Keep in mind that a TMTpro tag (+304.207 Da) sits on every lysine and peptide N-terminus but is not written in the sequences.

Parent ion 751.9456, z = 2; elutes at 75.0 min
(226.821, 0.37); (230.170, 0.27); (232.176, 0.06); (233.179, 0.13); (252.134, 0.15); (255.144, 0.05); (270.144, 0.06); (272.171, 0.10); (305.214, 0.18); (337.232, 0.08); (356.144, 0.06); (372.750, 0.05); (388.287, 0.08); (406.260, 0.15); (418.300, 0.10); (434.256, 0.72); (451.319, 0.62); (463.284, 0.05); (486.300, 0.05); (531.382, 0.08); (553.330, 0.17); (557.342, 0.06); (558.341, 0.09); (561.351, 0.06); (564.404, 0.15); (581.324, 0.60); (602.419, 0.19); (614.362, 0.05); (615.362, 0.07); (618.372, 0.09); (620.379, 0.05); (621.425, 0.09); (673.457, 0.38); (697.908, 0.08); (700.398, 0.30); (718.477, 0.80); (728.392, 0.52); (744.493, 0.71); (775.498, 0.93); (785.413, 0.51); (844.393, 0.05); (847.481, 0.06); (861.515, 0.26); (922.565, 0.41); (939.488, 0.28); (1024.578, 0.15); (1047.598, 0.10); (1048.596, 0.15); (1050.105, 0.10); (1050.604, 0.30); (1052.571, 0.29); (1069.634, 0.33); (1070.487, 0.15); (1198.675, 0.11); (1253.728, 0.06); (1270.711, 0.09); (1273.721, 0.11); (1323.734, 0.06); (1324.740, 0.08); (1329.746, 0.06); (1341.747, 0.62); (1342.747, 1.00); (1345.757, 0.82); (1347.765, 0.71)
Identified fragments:
- 451.319: y1
- 564.404: y2
- 621.425: y3
- 718.477: y4
- 775.498: y5
- 922.565: y6
- 1069.634: y7
- 434.256: b1
- 581.324: b2
- 728.392: b3
- 785.413: b4
- 939.488: b6
- 1052.571: b7
- 406.260: a1
- 553.330: a2
- 700.398: a3
- 1024.578: a7
- 305.214: cleaved tag
Assignment: EFFGPGLK [confident, 99%]
PTMs: only the fixed ones; Formula: C60[13C]14H113N11[15N]4O17; Precursor error: -1.6 ppm; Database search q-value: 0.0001; Protein match: Phenylalanine--tRNA ligase alpha subunit (pheS, Q6MMJ2); Residues: 235-242; Species: Bdellovibrio bacteriovorus; Measured neutral mass: 1501.877 Da; Order taken from the database: none

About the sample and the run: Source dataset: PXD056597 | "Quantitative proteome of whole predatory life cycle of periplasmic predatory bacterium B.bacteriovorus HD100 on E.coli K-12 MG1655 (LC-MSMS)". The sample is from Bdellovibrio bacteriovorus HD100. The sample: strain: HD100 and K-12 MG1655; material: cell pellet; genotype: wild type; medium: Ca/HEPES buffer. Protease: trypsin. Mass spectrometer used: Orbitrap Fusion Lumos.